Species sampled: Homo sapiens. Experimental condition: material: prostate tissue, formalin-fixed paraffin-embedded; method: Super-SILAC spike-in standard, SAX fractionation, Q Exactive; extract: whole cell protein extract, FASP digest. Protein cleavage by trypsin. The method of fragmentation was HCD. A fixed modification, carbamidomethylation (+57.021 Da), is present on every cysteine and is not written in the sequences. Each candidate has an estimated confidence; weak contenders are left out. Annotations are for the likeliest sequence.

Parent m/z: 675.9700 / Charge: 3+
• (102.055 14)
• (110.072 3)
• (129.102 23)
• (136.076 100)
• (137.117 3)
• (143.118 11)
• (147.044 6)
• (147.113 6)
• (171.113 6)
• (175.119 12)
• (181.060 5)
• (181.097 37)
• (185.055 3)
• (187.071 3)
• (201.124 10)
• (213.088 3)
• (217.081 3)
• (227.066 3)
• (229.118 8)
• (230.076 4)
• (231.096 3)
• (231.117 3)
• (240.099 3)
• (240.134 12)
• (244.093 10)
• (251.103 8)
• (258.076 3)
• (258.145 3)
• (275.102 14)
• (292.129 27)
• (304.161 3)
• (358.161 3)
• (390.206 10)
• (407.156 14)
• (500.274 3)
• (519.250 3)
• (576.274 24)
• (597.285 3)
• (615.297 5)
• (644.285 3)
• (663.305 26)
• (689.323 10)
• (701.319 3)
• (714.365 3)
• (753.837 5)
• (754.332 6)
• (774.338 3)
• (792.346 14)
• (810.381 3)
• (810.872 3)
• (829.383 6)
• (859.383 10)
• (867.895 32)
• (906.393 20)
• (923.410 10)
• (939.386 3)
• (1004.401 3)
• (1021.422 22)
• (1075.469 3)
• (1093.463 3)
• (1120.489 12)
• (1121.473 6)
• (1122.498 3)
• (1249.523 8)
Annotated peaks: 136.076 Y immonium; 867.895 y_15²⁺; 292.129 b_2; 663.305 y_6; 576.274 y_5; 1021.422 y_9; 906.393 y_8; 407.156 b_3; 102.055 E immonium; 792.346 y_7; 275.102 b_2-NH3; 240.134 internal-EK-H2O; 175.119 y_1; 1120.489 y_10; 859.383 y_15-NH3²⁺; 390.206 y_3; 923.410 y_16-NH3²⁺; 689.323 y_12²⁺; 201.124 internal-DI-CO; 244.093 internal-QD; 1249.523 y_11; 229.118 internal-DI; 754.332 b_13²⁺; 753.837 y_13²⁺; 230.076 internal-N[Deamidated]N; 258.145 internal-EK; 358.161 internal-DIE; 500.274 internal-IEKE; 217.081 internal-ES; 810.381 y_14²⁺; 1004.401 y_9-NH3; 774.338 y_7-H2O; 187.071 internal-GE; 519.250 y_4
Proposed peptide: YQDIEKEVN[Deamidated]NESGESQR (probable, 95%); YQDIEKEVNN[Deamidated]ESGESQR (unlikely, 5%)
The site of the modification is ambiguous.
Chemical formula: C82H128N24O36; Theoretical neutral mass: 2024.8923 Da; Matched intensity: 73%; Backbone bonds with an ion: 14 of 16; Protein: Cell death regulator Aven (AVEN, Q9NQS1); Organism: Homo sapiens; Neutral mass: 2024.888 Da; Residues whose order the peaks leave open: Y1-Q2, S15-Q16